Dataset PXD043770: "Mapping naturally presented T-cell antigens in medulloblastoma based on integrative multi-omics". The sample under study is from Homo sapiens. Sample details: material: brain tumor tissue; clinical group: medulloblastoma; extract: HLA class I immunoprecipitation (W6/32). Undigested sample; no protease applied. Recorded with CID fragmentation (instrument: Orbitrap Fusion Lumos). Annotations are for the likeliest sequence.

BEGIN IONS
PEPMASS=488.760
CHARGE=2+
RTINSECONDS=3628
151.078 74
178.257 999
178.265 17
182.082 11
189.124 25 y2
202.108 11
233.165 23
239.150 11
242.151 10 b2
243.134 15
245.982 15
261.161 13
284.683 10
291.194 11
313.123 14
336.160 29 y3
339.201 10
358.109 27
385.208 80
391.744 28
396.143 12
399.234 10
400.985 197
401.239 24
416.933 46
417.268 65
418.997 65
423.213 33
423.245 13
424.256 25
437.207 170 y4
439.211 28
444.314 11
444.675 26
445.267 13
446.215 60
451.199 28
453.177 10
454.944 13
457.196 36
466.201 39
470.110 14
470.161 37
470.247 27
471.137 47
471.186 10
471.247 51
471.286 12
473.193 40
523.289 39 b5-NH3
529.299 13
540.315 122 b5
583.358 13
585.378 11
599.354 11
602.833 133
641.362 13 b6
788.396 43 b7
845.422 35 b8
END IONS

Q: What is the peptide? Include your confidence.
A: QLANITM[+15.9949]GL (99%)